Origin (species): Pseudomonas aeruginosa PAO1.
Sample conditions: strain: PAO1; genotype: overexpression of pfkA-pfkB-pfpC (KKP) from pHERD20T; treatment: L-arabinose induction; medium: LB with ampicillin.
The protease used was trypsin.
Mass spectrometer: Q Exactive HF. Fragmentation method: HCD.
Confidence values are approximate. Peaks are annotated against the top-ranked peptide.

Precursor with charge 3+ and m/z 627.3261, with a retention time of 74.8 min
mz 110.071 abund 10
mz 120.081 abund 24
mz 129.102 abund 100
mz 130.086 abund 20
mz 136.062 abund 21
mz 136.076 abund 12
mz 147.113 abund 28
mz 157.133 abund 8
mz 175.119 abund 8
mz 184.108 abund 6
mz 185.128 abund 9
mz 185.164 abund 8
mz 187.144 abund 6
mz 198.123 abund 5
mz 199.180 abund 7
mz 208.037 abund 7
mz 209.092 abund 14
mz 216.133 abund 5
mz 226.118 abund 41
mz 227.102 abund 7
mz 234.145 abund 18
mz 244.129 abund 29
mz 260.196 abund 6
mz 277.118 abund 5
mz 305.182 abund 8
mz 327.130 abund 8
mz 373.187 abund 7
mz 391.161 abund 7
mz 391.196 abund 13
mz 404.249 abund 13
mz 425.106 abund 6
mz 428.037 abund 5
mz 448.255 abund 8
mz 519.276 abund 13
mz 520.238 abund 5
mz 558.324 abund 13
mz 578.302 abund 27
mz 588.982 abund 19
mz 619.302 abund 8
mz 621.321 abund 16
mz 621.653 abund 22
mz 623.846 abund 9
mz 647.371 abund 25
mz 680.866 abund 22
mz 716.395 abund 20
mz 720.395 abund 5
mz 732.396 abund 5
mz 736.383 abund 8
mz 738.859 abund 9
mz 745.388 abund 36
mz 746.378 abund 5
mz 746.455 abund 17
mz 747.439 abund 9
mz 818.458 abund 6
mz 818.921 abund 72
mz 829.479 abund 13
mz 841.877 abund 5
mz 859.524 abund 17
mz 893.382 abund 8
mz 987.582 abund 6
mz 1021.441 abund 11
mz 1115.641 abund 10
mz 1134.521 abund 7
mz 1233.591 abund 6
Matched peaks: y1+ +K = 147.113; y2+ +S = 234.145; y3+ +A = 305.182; y4+ +V = 404.249; y5+ +D = 519.276; y6+ +K = 647.371; y8+ +LV = 859.524; y9+ +Q = 987.582; y11+ +GA = 1115.641; y11++ = 558.324; y12++ +M = 623.846; y13++ +N = 680.866; y14++ +E = 745.388; y15++ +F = 818.921; y16+++ +K = 588.982; b2+ +DK = 244.129; b3+ +F = 391.196; b4+ +E = 520.238; b8+ = 893.382; b9+ +Q = 1021.441; b10+ +L = 1134.521; b11+ +V = 1233.591; b13++ +KD = 738.859; y1-H2O+ = 129.102; y1-NH3+ = 130.086; y14-H2O++ = 736.383; b2-H2O+ = 226.118; b2-NH3+ = 227.102; b3-H2O+ = 373.187; a2+ = 216.133; parent-H2O+++ = 621.321; parent-NH3+++ = 621.653; internal FE = 277.118; internal FEN = 391.161; imm(F) = 120.081
ID: DKFENMGAQLVKDVASK (prob. 0.99)
Modifications: none
Molecular formula: C81H134N22O27S
Calculated monoisotopic mass: 1878.9509 Da
Precursor mass error: +2.9 ppm
Explained intensity: 71%
Bonds covered: 15 of 16
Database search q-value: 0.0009
Protein match: Chaperonin GroEL (groEL, P30718)
Neutral mass: 1878.956 Da